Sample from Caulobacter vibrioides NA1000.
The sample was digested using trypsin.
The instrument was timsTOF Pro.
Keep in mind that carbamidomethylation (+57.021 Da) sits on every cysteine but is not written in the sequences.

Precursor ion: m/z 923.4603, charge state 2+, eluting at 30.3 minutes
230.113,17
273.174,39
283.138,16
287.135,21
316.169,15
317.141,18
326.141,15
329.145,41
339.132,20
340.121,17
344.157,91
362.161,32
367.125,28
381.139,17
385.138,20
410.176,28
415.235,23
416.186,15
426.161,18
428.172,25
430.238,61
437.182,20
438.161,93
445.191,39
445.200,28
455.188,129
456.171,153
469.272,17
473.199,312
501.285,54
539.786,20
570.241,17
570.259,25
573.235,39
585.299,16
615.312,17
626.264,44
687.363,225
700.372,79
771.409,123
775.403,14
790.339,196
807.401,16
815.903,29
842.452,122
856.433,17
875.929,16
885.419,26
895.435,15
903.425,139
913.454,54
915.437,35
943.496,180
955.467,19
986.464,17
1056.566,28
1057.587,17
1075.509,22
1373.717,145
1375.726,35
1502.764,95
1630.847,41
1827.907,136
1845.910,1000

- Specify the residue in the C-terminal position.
  It is arginine (R).

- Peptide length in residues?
  19 residues.

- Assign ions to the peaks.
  [(1845.910, "precursor"), (473.199, "b(5)"), (687.363, "y(14)^2"), (790.339, "b(8)"), (943.496, "y(10)"), (456.171, "b(5)-NH3"), (1373.717, "y(14)"), (903.425, "b(9)"), (455.188, "b(5)-H2O"), (771.409, "y(8)"), (842.452, "y(9)"), (1502.764, "y(15)"), (344.157, "b(4)"), (700.372, "y(7)"), (430.238, "y(4)"), (501.285, "y(5)"), (329.145, "int. AQE"), (1630.847, "y(16)"), (815.903, "y(16)^2"), (1056.566, "y(11)"), (885.419, "b(9)-H2O"), (570.259, "b(6)"), (1075.509, "b(11)"), (287.135, "int. SAQ"), (230.113, "int. AAS"), (986.464, "b(10)-H2O"), (807.401, "y(16)-NH3^2"), (326.141, "b(4)-H2O")]

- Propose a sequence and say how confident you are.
  GSAQEPGYLTAAQAASAPR (secure, 99%)

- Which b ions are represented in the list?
  b4, b5, b6, b8, b9 and b11.

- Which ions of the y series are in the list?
  y4, y5, y7, y8, y9, y10, y11, y14, y15 and y16.